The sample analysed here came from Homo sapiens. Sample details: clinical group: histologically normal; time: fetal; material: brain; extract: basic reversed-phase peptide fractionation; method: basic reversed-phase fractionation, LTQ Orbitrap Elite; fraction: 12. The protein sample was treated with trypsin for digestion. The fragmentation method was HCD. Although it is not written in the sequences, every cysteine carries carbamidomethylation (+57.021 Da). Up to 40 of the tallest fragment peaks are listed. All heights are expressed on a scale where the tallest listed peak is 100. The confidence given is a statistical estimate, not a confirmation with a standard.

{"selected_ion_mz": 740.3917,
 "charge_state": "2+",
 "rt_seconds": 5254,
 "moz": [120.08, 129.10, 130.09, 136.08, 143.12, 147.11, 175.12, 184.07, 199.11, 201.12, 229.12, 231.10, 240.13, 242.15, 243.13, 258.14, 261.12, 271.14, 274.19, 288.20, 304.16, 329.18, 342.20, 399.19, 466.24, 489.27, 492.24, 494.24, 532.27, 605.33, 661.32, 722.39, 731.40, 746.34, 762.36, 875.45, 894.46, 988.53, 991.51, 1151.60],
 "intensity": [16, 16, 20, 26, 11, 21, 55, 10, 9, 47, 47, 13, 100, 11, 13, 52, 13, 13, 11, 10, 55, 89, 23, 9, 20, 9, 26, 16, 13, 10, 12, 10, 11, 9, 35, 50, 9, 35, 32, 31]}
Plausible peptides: {"[Carbamyl]-TLAYIITELDER": 0.99}
PTMs: carbamylation on the N-terminus
Chemical formula: C65H106N16O23
Precursor error: +4.8 ppm
Backbone bonds with an ion: 9 of 11
From protein: V-type proton ATPase subunit D (ATP6V1D, Q9Y5K8)
Position in protein: 183-194
Species: Homo sapiens
Neutral mass: 1478.769 Da
Order taken from the database: T1-L2, L9-D10
Peak assignments: 136.08 [Imm-Y]; 175.12 [y1+]; 201.12 [LD-CO internal]; 229.12 [LD internal]; 231.10 [TE internal]; 240.13 [b2-H2O+]; 243.13 [EL internal]; 258.14 [b2+]; 304.16 [y2+]; 329.18 [b3+]; 492.24 [b4+]; 532.27 [y4+]; 605.33 [b5+]; 661.32 [y5+]; 762.36 [y6+]; 875.45 [y7+]; 988.53 [y8+]; 1151.60 [y9+]